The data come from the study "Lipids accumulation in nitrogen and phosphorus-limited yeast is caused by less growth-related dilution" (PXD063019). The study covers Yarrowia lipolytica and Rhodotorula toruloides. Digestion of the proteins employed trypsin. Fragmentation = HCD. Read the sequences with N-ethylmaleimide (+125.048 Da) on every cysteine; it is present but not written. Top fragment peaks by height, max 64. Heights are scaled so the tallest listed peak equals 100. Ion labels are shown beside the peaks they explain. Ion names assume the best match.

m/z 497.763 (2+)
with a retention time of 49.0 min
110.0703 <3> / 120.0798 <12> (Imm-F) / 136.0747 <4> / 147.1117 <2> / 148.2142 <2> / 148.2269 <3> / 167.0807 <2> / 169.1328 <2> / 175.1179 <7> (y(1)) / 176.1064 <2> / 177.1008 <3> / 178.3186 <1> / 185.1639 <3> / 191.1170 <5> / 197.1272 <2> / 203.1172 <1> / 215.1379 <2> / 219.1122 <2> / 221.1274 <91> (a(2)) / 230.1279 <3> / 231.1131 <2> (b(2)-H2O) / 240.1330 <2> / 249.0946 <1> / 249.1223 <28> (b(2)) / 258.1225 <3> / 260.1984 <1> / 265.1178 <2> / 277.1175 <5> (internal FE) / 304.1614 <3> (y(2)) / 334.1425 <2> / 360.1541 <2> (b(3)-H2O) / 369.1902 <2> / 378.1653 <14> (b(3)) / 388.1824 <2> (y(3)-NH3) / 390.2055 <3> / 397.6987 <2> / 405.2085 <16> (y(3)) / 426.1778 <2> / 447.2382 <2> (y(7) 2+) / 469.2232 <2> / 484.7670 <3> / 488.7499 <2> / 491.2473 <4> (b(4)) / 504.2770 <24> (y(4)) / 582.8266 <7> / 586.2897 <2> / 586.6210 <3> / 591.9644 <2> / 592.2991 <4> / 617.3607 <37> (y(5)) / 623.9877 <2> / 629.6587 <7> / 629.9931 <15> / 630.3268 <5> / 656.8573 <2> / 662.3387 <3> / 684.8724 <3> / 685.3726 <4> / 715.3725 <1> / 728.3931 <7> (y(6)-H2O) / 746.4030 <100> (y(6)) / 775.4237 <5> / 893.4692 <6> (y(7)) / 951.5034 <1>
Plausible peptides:
1. TFELVTER	high, 99%
Chemical formula: C44H71N11O15
Matched intensity: 73%
Bond coverage: 7 of 7
Order not fixed by the main ion series: none